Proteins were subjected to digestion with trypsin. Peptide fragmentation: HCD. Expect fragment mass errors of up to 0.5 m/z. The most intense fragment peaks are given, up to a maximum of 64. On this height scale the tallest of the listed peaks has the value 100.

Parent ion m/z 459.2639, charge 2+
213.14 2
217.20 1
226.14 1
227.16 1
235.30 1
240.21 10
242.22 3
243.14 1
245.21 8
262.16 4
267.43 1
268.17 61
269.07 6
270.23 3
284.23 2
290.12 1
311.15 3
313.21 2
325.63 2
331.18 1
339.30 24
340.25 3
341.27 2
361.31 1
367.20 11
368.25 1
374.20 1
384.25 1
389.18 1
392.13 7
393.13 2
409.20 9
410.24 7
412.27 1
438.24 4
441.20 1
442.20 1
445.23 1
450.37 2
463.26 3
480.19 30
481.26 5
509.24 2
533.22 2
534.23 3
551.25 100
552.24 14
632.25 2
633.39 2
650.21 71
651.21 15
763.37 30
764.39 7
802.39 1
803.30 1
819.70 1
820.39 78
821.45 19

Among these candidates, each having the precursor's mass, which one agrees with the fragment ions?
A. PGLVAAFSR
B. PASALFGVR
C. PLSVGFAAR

Answer: A

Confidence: firm, 99%
Interpreted peaks: y5 (551.25), y8 (820.39), y6 (650.21), b3 (268.17), y4 (480.19), y7 (763.37), a4 (339.30), y8 isotope (821.45), y6 isotope (651.21), y5 isotope (552.24), b4 (367.20), a3 (240.21), y3 (409.20), y2-NH3 (245.21), y7 isotope (764.39), y3-NH3 (392.13), b5 (438.24), y2 (262.16), y5-NH3 (534.23), y4-NH3 (463.26), y5-H2O (533.22), y3-NH3 isotope (393.13), b4 isotope (368.25)